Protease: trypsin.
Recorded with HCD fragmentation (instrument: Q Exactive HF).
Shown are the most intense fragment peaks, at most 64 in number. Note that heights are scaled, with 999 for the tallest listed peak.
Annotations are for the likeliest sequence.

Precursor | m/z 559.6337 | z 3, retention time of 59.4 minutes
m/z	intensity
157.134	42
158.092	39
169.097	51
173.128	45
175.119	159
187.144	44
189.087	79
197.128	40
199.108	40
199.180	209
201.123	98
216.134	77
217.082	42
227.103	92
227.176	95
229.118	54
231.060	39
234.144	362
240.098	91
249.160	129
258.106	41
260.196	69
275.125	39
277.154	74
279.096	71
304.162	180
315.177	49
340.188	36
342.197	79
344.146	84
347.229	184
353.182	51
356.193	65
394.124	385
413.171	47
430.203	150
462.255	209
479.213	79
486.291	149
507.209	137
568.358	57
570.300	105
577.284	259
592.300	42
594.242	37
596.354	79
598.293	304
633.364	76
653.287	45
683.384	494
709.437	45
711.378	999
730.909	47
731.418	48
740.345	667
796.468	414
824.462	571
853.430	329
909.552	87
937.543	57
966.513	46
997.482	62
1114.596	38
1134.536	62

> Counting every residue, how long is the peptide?
A total of 15 residues.

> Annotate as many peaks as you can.
internal-PA (169.097), internal-LS-CO (173.128), a2 (189.087), internal-LI-CO (199.180), internal-LS (201.123), y2-H2O (216.134), b2 (217.082), internal-LI (227.176), internal-DL (229.118), internal-DD (231.060), y2 (234.144), internal-IY-CO (249.160), internal-IY (277.154), internal-YD (279.096), internal-TGR (315.177), internal-DDL (344.146), y3 (347.229), b7²⁺ (356.193), internal-YDD (394.124), b4 (430.203), y4 (462.255), internal-IYDD (507.209), a6 (570.300), y5 (577.284), b6 (598.293), a7 (683.384), b7 (711.378), y13²⁺ (730.909), y6 (740.345), a8 (796.468), b8 (824.462), y7 (853.430), a9 (909.552), b9 (937.543), y8 (966.513)

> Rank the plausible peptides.
DTGRPALIIYDDLSK
Estimated confidence: very strong, 99%

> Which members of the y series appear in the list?
y2, y3, y4, y5, y6, y7, y8 and y13.

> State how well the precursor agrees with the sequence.
With a calculated m/z of 559.6333, the error comes to +0.7 ppm.